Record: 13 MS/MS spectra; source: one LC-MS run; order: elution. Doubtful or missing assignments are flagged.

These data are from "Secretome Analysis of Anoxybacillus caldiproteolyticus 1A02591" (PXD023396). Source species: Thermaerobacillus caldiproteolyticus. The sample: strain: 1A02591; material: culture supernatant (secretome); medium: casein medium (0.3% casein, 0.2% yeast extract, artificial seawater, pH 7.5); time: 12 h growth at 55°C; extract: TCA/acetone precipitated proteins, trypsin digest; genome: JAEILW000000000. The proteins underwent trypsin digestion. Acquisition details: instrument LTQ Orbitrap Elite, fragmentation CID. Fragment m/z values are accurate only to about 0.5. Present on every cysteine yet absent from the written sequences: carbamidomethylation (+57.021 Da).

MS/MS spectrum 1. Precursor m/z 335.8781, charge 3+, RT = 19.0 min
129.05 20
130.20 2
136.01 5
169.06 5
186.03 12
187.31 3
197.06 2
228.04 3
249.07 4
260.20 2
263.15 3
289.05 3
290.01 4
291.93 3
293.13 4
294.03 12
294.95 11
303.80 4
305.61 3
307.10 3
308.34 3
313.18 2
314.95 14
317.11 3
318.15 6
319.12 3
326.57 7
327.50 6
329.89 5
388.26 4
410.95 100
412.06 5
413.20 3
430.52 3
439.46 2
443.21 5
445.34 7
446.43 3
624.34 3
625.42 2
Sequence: GKPVVHGALK
Estimated probability: 0.90
Mass error: -0.6 ppm
Explained intensity: 49%
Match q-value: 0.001
Fragment assignments:
260.20: y2
388.26: y4
263.15: y5^2+
624.34: y6
410.95: y8^2+
186.03: b2
129.05: y1-H2O

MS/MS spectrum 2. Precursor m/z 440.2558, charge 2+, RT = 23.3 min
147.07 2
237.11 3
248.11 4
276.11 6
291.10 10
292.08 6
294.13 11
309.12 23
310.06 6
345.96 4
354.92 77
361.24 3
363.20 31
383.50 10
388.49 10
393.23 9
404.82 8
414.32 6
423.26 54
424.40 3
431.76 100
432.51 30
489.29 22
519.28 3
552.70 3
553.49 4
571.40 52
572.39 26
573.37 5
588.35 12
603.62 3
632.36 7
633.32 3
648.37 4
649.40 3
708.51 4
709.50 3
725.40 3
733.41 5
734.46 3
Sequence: NGHPLLTK
Estimated probability: 0.95
Mass error: -0.4 ppm
Explained intensity: 40%
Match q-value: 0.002
Fragment assignments:
147.07: y1
248.11: y2
361.24: y3
571.40: y5
708.51: y6
354.92: y6^2+
383.50: y7^2+
309.12: b3
519.28: b5
632.36: b6
733.41: b7
291.10: b3-H2O
572.39: y5 13C
633.32: b6 13C

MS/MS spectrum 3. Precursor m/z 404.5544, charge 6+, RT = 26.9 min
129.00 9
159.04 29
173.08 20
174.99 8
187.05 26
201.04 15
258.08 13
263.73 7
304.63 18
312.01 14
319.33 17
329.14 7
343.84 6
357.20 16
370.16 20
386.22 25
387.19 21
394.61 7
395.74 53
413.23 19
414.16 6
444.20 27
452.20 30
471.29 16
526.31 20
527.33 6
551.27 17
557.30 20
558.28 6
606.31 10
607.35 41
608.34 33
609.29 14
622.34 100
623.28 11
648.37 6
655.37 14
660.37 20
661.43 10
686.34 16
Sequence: not identified

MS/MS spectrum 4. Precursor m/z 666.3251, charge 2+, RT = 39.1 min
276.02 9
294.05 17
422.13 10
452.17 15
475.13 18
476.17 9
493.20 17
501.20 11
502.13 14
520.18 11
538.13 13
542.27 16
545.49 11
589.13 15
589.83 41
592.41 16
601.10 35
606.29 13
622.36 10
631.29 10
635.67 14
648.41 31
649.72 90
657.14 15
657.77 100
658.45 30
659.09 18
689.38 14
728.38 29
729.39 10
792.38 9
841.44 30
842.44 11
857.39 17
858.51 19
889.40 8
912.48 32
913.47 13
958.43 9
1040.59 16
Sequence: NEQEKEVTNQL
Estimated probability: 0.55
Other possibilities: other (0.45)
Fragment assignments:
475.13: y4
501.20: b4
857.39: b7
958.43: b8
601.10: b10^2+
657.14: precursor-H2O^2+

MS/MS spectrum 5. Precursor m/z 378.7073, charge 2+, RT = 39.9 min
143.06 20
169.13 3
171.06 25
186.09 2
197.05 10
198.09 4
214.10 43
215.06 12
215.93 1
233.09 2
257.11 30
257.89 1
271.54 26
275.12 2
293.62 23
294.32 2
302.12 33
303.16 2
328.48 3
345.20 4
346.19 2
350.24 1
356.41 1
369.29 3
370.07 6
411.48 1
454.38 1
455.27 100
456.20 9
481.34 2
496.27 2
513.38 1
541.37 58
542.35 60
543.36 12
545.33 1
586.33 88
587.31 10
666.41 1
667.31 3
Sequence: GLMPNPK
Estimated probability: 0.60
Other possibilities: other (0.40)
Fragment assignments:
455.27: y4
586.33: y5
293.62: y5^2+
171.06: b2
302.12: b3
496.27: b5-NH3
143.06: a2
456.20: y4 13C
587.31: y5 13C

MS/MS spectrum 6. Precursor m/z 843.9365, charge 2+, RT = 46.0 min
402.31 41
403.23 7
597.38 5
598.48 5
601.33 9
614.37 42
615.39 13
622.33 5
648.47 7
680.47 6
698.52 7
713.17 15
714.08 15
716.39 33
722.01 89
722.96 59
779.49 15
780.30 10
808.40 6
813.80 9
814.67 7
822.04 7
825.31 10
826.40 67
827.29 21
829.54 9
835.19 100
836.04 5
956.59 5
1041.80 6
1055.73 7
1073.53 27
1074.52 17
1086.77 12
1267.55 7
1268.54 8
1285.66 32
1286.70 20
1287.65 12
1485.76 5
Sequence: EDLSRLETEPDKVR
Estimated probability: 0.98
Mass error: +0.0 ppm
Explained intensity: 73%
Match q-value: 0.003
Fragment assignments:
402.31: y3
614.37: y5
1086.77: y9
622.33: y10^2+
722.01: y12^2+
779.49: y13^2+
601.33: b5
1073.53: b9
1285.66: b11
597.38: y5-NH3
956.59: y8-NH3
713.17: y12-H2O^2+
825.31: b7-H2O
826.40: b7-NH3
1267.55: b11-H2O
1268.54: b11-NH3
835.19: precursor-H2O^2+
403.23: y3 13C
615.39: y5 13C
827.29: b7-NH3 13C
1074.52: b9 13C
1286.70: b11 13C

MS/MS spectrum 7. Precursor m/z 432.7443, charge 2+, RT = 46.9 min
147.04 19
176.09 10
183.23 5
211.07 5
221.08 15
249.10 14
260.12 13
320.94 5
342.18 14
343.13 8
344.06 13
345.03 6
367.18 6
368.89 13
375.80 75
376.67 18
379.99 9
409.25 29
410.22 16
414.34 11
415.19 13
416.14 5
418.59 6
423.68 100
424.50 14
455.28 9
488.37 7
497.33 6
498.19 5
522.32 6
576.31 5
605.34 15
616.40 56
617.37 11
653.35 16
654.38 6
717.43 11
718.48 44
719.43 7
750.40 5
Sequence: FTKVELQ
Estimated probability: 0.75
Other possibilities: other (0.25)
Fragment assignments:
147.04: y1
260.12: y2
488.37: y4
616.40: y5
717.43: y6
249.10: b2
605.34: b5
718.48: b6
221.08: a2
423.68: precursor-H2O^2+
617.37: y5 13C
719.43: b6 13C

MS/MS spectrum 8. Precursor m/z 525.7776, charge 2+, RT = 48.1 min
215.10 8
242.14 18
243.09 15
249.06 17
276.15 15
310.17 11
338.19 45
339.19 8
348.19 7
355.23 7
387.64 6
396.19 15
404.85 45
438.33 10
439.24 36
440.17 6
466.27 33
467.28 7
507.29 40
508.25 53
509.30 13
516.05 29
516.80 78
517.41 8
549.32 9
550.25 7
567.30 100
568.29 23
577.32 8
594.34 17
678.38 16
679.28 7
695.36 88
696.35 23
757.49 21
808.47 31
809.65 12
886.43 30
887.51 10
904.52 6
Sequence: ELLQQYEK
Estimated probability: 0.98
Mass error: +1.3 ppm
Explained intensity: 70%
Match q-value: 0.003
Fragment assignments:
276.15: y2
439.24: y3
567.30: y4
695.36: y5
348.19: y5^2+
808.47: y6
404.85: y6^2+
549.32: y4-H2O
678.38: y5-NH3
338.19: b3-H2O
466.27: b4-H2O
594.34: b5-H2O
757.49: b6-H2O
886.43: b7-H2O
215.10: a2
516.80: precursor-H2O^2+
440.17: y3 13C
568.29: y4 13C
679.28: y5-NH3 13C
696.35: y5 13C
809.65: y6 13C
887.51: b7-H2O 13C

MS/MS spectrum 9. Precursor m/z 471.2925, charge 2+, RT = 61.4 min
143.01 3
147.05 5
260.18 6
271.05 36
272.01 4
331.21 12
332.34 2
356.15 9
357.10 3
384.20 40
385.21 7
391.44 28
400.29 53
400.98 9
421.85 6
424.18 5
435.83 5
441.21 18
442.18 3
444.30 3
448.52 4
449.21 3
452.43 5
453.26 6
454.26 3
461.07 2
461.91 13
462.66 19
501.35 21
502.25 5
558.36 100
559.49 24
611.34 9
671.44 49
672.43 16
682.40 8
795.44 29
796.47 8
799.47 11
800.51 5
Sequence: none found

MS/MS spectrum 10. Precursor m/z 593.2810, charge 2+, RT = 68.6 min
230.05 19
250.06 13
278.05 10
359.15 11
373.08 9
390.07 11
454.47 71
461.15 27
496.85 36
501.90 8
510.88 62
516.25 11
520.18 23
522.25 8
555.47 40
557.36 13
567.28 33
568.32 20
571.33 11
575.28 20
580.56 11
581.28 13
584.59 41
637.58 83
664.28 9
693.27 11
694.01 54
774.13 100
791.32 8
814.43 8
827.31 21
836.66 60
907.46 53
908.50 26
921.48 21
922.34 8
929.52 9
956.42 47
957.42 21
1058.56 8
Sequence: TKEYFDHVF
Estimated probability: 0.75
Other possibilities: other (0.25)
Fragment assignments:
664.28: y5
827.31: y6
956.42: y7
230.05: b2
359.15: b3
522.25: b4
921.48: b7
461.15: b7^2+
510.88: b8^2+
584.59: precursor-H2O^2+
922.34: b7 13C
957.42: y7 13C

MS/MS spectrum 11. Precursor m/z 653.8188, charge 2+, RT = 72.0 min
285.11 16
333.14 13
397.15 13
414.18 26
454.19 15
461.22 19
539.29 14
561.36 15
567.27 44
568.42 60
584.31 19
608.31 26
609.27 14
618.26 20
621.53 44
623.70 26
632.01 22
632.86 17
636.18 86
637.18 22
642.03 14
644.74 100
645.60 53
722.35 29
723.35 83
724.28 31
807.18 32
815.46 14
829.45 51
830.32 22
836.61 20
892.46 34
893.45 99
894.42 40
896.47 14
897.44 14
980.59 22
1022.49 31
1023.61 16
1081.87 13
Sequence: unknown

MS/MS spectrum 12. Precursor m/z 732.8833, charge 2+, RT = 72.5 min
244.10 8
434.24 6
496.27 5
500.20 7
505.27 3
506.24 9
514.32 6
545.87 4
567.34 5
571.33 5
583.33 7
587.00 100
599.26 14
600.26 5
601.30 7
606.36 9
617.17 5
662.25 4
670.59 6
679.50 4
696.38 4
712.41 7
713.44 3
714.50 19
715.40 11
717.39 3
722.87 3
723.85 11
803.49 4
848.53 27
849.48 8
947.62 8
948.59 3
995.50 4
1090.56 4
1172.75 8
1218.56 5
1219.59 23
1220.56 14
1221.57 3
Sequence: EYPQVLETASISK
Estimated probability: 0.99
Mass error: +0.9 ppm
Explained intensity: 56%
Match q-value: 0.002
Fragment assignments:
434.24: y4
505.27: y5
606.36: y6
848.53: y8
947.62: y9
1172.75: y11
587.00: y11^2+
717.39: y7-H2O
500.20: b4-H2O
599.26: b5-H2O
712.41: b6-H2O
1090.56: a10
723.85: precursor-H2O^2+
849.48: y8 13C
948.59: y9 13C

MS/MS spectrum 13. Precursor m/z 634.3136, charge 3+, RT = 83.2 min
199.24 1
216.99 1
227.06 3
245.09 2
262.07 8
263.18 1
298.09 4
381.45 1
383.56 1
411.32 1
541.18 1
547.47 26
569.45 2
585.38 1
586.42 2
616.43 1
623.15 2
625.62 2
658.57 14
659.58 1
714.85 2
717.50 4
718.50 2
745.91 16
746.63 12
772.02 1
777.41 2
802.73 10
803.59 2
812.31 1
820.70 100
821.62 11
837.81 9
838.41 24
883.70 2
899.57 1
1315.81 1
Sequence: FNPNIPTEEVFTMPHK
Estimated probability: 0.90
Mass error: +0.0 ppm
Explained intensity: 56%
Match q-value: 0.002
Fragment assignments:
658.57: y11^2+
714.85: y12^2+
820.70: y14^2+
547.47: y14^3+
262.07: b2
245.09: b2-NH3
569.45: b5-NH3